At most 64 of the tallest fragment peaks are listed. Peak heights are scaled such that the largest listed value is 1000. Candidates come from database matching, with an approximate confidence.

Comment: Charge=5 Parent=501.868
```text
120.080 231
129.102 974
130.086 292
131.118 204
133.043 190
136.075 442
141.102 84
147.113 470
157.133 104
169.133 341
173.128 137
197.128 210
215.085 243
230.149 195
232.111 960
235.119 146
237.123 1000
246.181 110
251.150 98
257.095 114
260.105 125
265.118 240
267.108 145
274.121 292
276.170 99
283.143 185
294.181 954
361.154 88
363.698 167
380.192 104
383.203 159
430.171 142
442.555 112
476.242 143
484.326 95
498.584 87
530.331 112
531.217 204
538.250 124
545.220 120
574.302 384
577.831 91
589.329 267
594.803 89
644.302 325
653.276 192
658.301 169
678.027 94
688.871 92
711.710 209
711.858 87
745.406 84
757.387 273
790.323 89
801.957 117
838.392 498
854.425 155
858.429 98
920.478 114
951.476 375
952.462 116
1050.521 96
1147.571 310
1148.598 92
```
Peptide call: IC(+57.02)VTYEHLITKPVLGKDEDFK
Probability: 99%
Modified residues: carbamidomethylation on C2; Matched intensity: 47%; Source protein: Bifunctional glutamate/proline--tRNA ligase (EPRS1, P07814); Location: 622-642; Species: Homo sapiens; Measured neutral mass: 2504.304 Da
Fragment assignments:
| m/z | ion |
|---|---|
| 147.113 | y(1) |
| 294.181 | y(2) |
| 538.250 | y(4) |
| 653.276 | y(5) |
| 838.392 | y(7) |
| 951.476 | y(8) |
| 476.242 | y(8)++ |
| 574.302 | y(10)++ |
| 383.203 | y(10)+++ |
| 688.871 | y(12)++ |
| 801.957 | y(14)++ |
| 678.027 | y(17)+++ |
| 711.710 | y(18)+++ |
| 274.121 | b(2) |
| 129.102 | y(1)-H2O |
| 130.086 | y(1)-NH3 |
| 276.170 | y(2)-H2O |
| 361.154 | internal C(+57.02)VT |
| 380.192 | internal EHL |
| 430.171 | internal YEH |
| 531.217 | internal TYEH |
| 120.080 | Imm-F |
| 133.043 | Imm-C(cam) |
| 136.075 | Imm-Y |

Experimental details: The sample was sourced from Homo sapiens. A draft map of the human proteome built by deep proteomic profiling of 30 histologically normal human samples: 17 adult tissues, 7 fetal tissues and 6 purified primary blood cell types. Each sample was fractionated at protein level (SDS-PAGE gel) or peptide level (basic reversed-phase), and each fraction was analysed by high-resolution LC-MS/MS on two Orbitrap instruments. Sample conditions: clinical group: histologically normal; time: fetal; material: liver; extract: basic reversed-phase peptide fractionation; method: basic reversed-phase fractionation, LTQ Orbitrap Elite; fraction: 18. These are HCD spectra.